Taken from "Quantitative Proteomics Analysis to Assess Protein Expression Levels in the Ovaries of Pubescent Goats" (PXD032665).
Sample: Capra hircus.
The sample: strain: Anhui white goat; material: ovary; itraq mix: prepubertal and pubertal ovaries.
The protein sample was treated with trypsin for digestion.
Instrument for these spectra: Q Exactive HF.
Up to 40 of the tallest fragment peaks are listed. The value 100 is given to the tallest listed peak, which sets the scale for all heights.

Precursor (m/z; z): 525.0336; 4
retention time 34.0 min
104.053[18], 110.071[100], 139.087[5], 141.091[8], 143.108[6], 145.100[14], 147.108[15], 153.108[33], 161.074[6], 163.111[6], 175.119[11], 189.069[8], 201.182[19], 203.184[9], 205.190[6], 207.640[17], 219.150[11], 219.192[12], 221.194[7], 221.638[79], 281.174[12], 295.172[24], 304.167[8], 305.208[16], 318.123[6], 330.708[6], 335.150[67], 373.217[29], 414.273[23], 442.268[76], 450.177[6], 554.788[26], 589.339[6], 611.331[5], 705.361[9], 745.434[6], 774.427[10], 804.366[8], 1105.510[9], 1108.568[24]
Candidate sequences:
#1 [+304.2054]-HFVGMLPEK[+304.2054]DC[+57.0215]R | confident, 99%
Modified residues: an iTRAQ 8-plex tag on the N-terminus, an iTRAQ 8-plex tag on K9 and carbamidomethylation on C11
Theoretical neutral mass: 2096.1121 Da
Precursor mass error: -3.2 ppm
Bond coverage: 9 of 11
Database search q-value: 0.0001
Measured neutral mass: 2096.105 Da
Peak assignments: 104.053 = imm. M | 110.071 = imm. H | 161.074 = int(GM-CO) | 175.119 = y(1) | 189.069 = int(GM) | 221.638 = b(1)^2 | 295.172 = b(2)^2 | 304.167 = int(FVG) | 318.123 = y(2)-NH3 | 335.150 = y(2) | 373.217 = b(4)^2 | 414.273 = a(1) | 442.268 = b(1) | 450.177 = y(3) | 554.788 = y(6)^2 | 589.339 = b(2) | 611.331 = y(7)^2 | 705.361 = y(9)^2 | 745.434 = b(4) | 774.427 = int(PEK[+304.2054]D) | 1108.568 = y(6)